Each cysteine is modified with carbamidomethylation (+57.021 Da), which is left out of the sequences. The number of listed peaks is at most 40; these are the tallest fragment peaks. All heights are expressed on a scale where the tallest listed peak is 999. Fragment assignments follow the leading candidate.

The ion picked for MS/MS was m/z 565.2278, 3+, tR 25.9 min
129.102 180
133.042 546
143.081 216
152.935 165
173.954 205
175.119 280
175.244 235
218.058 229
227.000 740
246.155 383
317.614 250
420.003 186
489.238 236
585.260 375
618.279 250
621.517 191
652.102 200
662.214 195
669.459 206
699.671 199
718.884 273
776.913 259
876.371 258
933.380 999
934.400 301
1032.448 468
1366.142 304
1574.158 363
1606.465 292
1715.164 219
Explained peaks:
y8	933.380
a1	133.042
y9	1032.448
y2	246.155
y10²⁺	585.260
y1	175.119
y7	876.371
y5	618.279
y4	489.238
b2	218.058
b5	662.214
Proposed peptide: CGFCHVGEEENEAR
Confidence: 0.99
Monoisotopic mass: 1692.6621 Da | Share of listed intensity explained: 46% | Bond coverage: 9 of 13 | Source protein: PHD finger protein 6 (PHF6, Q8IWS0) | Location: 212-225 | Protein's organism: Homo sapiens | Order not shown by the fragments: C1-G2, F3-C4, N11-E12

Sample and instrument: The sample originates from Homo sapiens. Sample conditions: treatment: bait: KAT6A-TIF2 fusion. The proteins underwent trypsin digestion. Acquisition details: instrument Orbitrap Exploris 480, fragmentation HCD.